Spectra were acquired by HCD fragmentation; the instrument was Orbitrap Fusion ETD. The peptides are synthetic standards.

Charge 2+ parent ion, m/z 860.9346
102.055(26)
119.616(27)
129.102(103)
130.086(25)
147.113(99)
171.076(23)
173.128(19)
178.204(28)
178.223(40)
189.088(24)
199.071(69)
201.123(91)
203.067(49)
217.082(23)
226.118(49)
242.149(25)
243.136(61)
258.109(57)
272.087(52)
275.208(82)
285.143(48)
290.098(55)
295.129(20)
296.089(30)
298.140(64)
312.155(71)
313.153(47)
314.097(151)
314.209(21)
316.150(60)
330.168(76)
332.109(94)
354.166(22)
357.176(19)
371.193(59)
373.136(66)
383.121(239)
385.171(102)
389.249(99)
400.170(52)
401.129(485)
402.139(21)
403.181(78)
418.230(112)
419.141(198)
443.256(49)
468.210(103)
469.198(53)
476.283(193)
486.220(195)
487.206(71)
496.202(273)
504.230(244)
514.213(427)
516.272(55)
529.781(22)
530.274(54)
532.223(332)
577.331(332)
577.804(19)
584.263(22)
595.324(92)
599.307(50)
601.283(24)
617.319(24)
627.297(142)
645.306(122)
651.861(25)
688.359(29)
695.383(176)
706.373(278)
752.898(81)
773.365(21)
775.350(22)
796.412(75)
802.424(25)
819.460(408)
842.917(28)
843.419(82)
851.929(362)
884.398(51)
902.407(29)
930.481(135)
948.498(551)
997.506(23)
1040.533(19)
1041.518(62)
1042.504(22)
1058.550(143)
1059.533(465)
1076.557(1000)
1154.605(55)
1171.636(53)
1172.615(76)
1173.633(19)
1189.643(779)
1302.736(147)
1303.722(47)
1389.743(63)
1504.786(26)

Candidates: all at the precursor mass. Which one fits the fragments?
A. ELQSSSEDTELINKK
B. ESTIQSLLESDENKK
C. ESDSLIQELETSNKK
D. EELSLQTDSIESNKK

ESDSLIQELETSNKK, choice C. Matched b and y ions: 6 for A, 7 for B, 24 for C and 5 for D.

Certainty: 0.99
Fragment annotation: 1076.557 is y9, 1189.643 is y10, 948.498 is y8, 401.129 is b4-H2O, 1059.533 is y9-NH3, 514.213 is b5-H2O, 819.460 is y7, 851.929 is p-H2O++, 532.223 is b5, 577.331 is y5, 706.373 is y6, 504.230 is a5, 419.141 is b4, 476.283 is y4, 695.383 is y12++, 314.097 is b3-H2O, 1302.736 is y11, 1058.550 is y9-H2O, 627.297 is b6-H2O, 930.481 is y8-H2O, 645.306 is b6, 129.102 is y1-H2O, 389.249 is y3, 147.113 is y1, 332.109 is b3, 595.324 is y10++, 201.123 is int. SL, 275.208 is y2, 752.898 is y13++, 403.181 is int. SDSL, 1172.615 is y10-NH3, 796.412 is y14++, 199.071 is b2-H2O, 298.140 is int. DSL-H2O, 243.136 is int. EL, 316.150 is int. DSL, 371.193 is int. IQE, 258.109 is int. QE, 290.098 is int. SDS, 530.274 is y9-NH3++, 1171.636 is y10-H2O, 272.087 is int. SDS-H2O, 884.398 is b8-H2O, 203.067 is int. SD, 1303.722 is y11 13C, 902.407 is b8, 688.359 is y6-H2O, 102.055 is a1, 1504.786 is y13, 802.424 is y7-NH3, 651.861 is y11++, 130.086 is y1-NH3, 242.149 is int. IQ, 617.319 is a6, 189.088 is a2, 217.082 is b2, 529.781 is y9-H2O++, 314.209 is int. SLI, 402.139 is b4-H2O 13C, 773.365 is b7, 173.128 is int. SL-CO, 1173.633 is y10-NH3 13C